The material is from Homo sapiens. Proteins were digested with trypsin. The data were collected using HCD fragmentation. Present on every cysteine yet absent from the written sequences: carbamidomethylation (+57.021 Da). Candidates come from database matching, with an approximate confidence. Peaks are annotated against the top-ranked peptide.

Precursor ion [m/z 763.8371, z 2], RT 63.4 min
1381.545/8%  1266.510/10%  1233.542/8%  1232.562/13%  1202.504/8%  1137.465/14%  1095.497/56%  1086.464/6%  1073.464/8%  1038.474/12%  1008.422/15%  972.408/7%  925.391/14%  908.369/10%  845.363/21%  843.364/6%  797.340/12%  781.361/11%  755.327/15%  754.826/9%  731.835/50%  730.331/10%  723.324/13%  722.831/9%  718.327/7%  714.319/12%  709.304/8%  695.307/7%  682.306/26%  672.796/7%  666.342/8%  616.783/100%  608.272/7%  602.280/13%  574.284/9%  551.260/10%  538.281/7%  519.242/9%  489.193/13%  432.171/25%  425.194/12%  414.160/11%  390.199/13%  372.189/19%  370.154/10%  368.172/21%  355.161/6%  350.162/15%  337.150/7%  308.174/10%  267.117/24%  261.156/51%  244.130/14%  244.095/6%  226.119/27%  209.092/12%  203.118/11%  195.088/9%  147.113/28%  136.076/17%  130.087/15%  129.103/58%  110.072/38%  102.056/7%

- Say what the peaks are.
  147.113 y1 +K
261.156 y2 +N
390.199 y3 +E
519.242 y4 +E
682.306 y5 +Y
797.340 y6 +D
925.391 y7 +Q
1038.474 y8 +I
1095.497 y9 +G
1232.562 y10 +H
616.783 y10^2
432.171 b3 +M(ox)FH
489.193 b4 +G
602.280 b5 +I
730.331 b6 +Q
845.363 b7 +D
1008.422 b8 +Y
1137.465 b9 +E
1266.510 b10 +E
129.103 y1-H2O
130.087 y1-NH3
244.130 y2-NH3
372.189 y3-H2O
908.369 y7-NH3
608.272 y10-NH3^2
368.172 b3-CH4SO
414.160 b3-H2O
425.194 b4-CH4SO
538.281 b5-CH4SO
781.361 b7-CH4SO
1073.464 b9-CH4SO
267.117 a2
574.284 a5
731.835 parent-CH4SO^2
754.826 parent-H2O^2
755.327 parent-NH3^2
195.088 internal HG
244.095 internal QD
308.174 internal HGI
102.056 Imm-E
110.072 Imm-H
136.076 Imm-Y

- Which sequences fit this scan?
  M(ox)FHGIQDYEENK
Probability: 99%
Next best: none in contention

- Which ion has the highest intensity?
  m/z 616.783 is assigned as y10^2, that is, the last 10 residues (HGIQDYEENK), charge 2+.

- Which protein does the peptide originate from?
  Phytanoyl-CoA dioxygenase, peroxisomal (PHYH, O14832), residues 232 to 243.

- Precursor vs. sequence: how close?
  Since the calculated m/z is 763.8326, the error works out to +5.8 ppm.

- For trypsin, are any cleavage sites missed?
  There are none.